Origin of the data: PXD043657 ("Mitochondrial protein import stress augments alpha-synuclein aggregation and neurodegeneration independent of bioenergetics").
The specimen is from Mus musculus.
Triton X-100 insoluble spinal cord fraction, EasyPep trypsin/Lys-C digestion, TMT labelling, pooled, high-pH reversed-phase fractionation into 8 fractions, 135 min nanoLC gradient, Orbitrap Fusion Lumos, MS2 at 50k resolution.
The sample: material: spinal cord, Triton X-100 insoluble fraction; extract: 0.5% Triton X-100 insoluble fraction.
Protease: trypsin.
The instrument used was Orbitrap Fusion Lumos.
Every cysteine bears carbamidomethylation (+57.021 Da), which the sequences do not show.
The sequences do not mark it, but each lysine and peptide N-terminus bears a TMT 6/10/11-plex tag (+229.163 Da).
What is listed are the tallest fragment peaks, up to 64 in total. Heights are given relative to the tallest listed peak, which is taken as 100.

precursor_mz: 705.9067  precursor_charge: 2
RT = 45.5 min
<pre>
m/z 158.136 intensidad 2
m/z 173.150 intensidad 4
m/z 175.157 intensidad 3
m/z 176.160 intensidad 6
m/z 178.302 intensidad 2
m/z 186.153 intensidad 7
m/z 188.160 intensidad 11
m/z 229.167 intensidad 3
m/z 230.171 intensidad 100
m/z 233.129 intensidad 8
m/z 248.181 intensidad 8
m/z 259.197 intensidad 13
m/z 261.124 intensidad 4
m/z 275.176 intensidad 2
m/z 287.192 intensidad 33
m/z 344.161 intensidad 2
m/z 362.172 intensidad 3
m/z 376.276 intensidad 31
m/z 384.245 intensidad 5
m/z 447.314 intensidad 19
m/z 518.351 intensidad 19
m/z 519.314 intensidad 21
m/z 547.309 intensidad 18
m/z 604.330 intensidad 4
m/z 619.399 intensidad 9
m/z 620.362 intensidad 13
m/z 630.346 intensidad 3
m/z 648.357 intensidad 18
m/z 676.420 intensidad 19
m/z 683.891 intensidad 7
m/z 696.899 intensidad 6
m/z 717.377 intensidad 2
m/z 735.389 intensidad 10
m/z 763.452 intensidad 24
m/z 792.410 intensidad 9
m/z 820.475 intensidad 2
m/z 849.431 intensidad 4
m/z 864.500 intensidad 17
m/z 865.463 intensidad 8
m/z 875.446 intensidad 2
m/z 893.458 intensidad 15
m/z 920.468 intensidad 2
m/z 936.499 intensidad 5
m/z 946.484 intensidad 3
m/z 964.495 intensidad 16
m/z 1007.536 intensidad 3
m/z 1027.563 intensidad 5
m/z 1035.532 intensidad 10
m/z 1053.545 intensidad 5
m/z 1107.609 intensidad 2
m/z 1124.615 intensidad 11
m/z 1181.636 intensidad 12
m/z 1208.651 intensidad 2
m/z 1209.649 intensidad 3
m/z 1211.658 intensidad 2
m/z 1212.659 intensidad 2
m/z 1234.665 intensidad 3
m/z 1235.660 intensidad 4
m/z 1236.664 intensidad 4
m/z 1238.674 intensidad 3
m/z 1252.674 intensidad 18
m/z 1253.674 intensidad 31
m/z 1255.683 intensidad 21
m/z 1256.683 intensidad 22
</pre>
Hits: {"GPYTSGTAAK": "99%"}
Modified residues: only the fixed ones | Molecular formula: C57[13C]8H105N13[15N]2O19 | Mass error: +4.8 ppm | Backbone bonds with an ion: 9 of 9 | Source protein: Afadin (Afdn, Q9QZQ1) | Location: 1187-1196 | Taxon: Mus musculus | Neutral mass: 1409.799 Da
Peaks accounted for:
<pre>
m/z 158.136 intensidad 2 = none
m/z 173.150 intensidad 4 = none
m/z 175.157 intensidad 3 = none
m/z 176.160 intensidad 6 = none
m/z 178.302 intensidad 2 = none
m/z 186.153 intensidad 7 = none
m/z 188.160 intensidad 11 = none
m/z 229.167 intensidad 3 = none
m/z 230.171 intensidad 100 = intact tag
m/z 233.129 intensidad 8 = int. PY-CO
m/z 248.181 intensidad 8 = none
m/z 259.197 intensidad 13 = a(1)
m/z 261.124 intensidad 4 = int. PY
m/z 275.176 intensidad 2 = none
m/z 287.192 intensidad 33 = b(1)
m/z 344.161 intensidad 2 = int. PYT-H2O
m/z 362.172 intensidad 3 = int. PYT
m/z 376.276 intensidad 31 = y(1)
m/z 384.245 intensidad 5 = b(2)
m/z 447.314 intensidad 19 = y(2)
m/z 518.351 intensidad 19 = y(3)
m/z 519.314 intensidad 21 = a(3)
m/z 547.309 intensidad 18 = b(3)
m/z 604.330 intensidad 4 = none
m/z 619.399 intensidad 9 = y(4)
m/z 620.362 intensidad 13 = a(4)
m/z 630.346 intensidad 3 = b(4)-H2O
m/z 648.357 intensidad 18 = b(4)
m/z 676.420 intensidad 19 = y(5)
m/z 683.891 intensidad 7 = none
m/z 696.899 intensidad 6 = precursor-H2O²⁺
m/z 717.377 intensidad 2 = b(5)-H2O
m/z 735.389 intensidad 10 = b(5)
m/z 763.452 intensidad 24 = y(6)
m/z 792.410 intensidad 9 = b(6)
m/z 820.475 intensidad 2 = none
m/z 849.431 intensidad 4 = none
m/z 864.500 intensidad 17 = y(7)
m/z 865.463 intensidad 8 = a(7)
m/z 875.446 intensidad 2 = b(7)-H2O
m/z 893.458 intensidad 15 = b(7)
m/z 920.468 intensidad 2 = none
m/z 936.499 intensidad 5 = a(8)
m/z 946.484 intensidad 3 = b(8)-H2O
m/z 964.495 intensidad 16 = b(8)
m/z 1007.536 intensidad 3 = a(9)
m/z 1027.563 intensidad 5 = y(8)
m/z 1035.532 intensidad 10 = b(9)
m/z 1053.545 intensidad 5 = none
m/z 1107.609 intensidad 2 = none
m/z 1124.615 intensidad 11 = y(9)
m/z 1181.636 intensidad 12 = none
m/z 1208.651 intensidad 2 = none
m/z 1209.649 intensidad 3 = none
m/z 1211.658 intensidad 2 = none
m/z 1212.659 intensidad 2 = none
m/z 1234.665 intensidad 3 = none
m/z 1235.660 intensidad 4 = none
m/z 1236.664 intensidad 4 = none
m/z 1238.674 intensidad 3 = none
m/z 1252.674 intensidad 18 = none
m/z 1253.674 intensidad 31 = none
m/z 1255.683 intensidad 21 = none
m/z 1256.683 intensidad 22 = none
</pre>